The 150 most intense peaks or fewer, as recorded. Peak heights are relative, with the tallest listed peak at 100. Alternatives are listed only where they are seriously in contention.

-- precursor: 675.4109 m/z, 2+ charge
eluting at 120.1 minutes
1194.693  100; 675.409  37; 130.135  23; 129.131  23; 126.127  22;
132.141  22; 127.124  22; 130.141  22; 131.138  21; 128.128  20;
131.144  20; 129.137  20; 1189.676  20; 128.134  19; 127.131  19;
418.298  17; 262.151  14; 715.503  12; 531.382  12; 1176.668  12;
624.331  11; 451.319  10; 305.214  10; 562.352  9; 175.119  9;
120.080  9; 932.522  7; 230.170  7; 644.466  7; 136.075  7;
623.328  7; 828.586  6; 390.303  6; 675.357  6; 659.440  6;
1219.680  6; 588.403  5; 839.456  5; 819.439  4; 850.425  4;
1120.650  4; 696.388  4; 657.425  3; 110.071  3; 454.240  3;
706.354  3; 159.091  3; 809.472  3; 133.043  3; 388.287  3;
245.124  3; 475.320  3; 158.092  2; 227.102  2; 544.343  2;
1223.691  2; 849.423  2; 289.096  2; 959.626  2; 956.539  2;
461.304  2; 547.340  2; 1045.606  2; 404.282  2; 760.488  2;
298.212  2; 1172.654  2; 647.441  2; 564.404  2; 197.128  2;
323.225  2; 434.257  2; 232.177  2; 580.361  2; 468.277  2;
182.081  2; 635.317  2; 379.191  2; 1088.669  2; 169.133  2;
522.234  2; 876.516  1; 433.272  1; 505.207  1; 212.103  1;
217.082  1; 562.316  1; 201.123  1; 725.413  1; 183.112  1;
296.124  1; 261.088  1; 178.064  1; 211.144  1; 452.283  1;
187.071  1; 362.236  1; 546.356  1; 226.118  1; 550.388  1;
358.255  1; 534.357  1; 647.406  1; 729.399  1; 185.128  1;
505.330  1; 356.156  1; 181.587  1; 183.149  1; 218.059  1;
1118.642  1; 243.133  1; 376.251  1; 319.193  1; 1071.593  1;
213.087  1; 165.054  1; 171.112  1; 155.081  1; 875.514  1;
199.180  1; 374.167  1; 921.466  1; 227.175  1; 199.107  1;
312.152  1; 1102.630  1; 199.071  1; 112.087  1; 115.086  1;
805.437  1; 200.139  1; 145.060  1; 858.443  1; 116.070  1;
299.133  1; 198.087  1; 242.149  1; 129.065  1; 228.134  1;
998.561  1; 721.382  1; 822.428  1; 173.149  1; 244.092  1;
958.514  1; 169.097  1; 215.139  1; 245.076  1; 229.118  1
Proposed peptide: (+304.21)-LLLAIMESR
Match probability: 50%
Alternative assignments: (+304.21)-LLLALMESR - 50%
Mass alone cannot separate the I and L versions.
Measured neutral mass: 1348.807 Da
Peak annotations (top candidate):
imm. R-NH3 112.087
reporter 126.127
reporter 127.124
reporter 127.131
reporter 128.128
reporter 128.134
reporter 129.131
reporter 129.137
reporter 130.135
reporter 130.141
reporter 131.138
reporter 131.144
reporter 132.141
y1-NH3 158.092
y1 175.119
y2-NH3 245.124
y2 262.151
internal LLA 298.212
cleaved tag 305.214
y3-NH3 374.167
a1 390.303
b1 418.298
y4-NH3 505.207
y4 522.234
b2 531.382
y5 635.317
b3 644.466
p++ 675.409
y6 706.354
b4 715.503
y7 819.439
b5 828.586
y8 932.522
b6 959.626
b7 1088.669

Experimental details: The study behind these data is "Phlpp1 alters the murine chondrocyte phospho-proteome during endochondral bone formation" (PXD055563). Source organism: Mus musculus. Sample details: material: chondrocytes; extract: total protein (unenriched); fraction: 03. The proteins underwent trypsin digestion. What were the spectra measured on? Orbitrap Fusion Lumos.